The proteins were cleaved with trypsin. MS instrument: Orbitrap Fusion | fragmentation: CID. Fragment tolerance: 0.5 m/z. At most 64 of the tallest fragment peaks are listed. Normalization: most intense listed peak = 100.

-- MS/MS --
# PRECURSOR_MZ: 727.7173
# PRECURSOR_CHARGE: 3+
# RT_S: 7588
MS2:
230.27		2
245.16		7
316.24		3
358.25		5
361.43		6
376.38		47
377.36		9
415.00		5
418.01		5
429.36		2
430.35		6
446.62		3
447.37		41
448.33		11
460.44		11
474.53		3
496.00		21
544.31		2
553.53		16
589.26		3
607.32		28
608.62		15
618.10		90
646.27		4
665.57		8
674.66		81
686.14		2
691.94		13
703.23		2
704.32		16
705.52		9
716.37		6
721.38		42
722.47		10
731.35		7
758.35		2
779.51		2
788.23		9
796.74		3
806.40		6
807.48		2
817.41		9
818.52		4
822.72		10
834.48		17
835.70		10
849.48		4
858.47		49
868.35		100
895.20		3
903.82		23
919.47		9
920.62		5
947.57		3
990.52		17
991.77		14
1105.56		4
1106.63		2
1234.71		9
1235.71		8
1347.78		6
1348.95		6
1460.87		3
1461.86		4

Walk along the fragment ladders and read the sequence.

The neutral mass is 2180.130 Da for the 3+ precursor at m/z 727.7173.

From the C-terminus, the y series, with water plus one proton (19.018) as its origin:
y1 376.38: +357.36 = K(+229.16)
y2 447.37: +70.99 = A
y3 607.32: +159.95 = C(+57.02)
y4 721.38: +114.06 = N
y5 834.48: +113.10 = L/I
y6 947.57: +113.09 = L/I
Whole peptide (MH+) minus the last y ion: 1233.57 = a stretch of undetermined residues

Starting from a proton (1.007), the b series reads from the N-terminus:
b ion 646.27: +645.26 = a stretch of undetermined residues
b ion 806.40: +160.13 = C(+57.02)
b ion 919.47: +113.07 = L/I
b ion 990.52: +71.05 = A
b ion 1105.56: +115.04 = D
b ion 1234.71: +129.15 = E
b ion 1347.78: +113.07 = L/I
b ion 1460.87: +113.09 = L/I

Putting the steps together: [645.26]C(cam)LADELLNC(cam)AK(tmt). This is not a full sequence. Each L may be isoleucine.

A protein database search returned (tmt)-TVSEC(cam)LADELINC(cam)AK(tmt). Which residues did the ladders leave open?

(tmt)-TVSE accounts for the 645.26 gap (calc. 645.354).
Total: 2180.122 Da calculated, 2180.130 Da from the precursor.

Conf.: 99%
Ions assigned:
376.38 y1
447.37 y2
607.32 y3
721.38 y4
361.43 y4 2+
834.48 y5
947.57 y6
474.53 y6 2+
646.27 b4
806.40 b5
919.47 b6
460.44 b6 2+
990.52 b7
496.00 b7 2+
1105.56 b8
553.53 b8 2+
1234.71 b9
618.10 b9 2+
1347.78 b10
674.66 b10 2+
1460.87 b11
731.35 b11 2+
788.23 b12 2+
868.35 b13 2+
903.82 b14 2+
358.25 y1-H2O
429.36 y2-H2O
589.26 y3-H2O
704.32 y4-NH3
817.41 y5-NH3
665.57 b10-H2O 2+
377.36 y1 iso1
448.33 y2 iso1
705.52 y4-NH3 iso1
722.47 y4 iso1
807.48 b5 iso1
818.52 y5-NH3 iso1
920.62 b6 iso1
1106.63 b8 iso1
1235.71 b9 iso1
1348.95 b10 iso1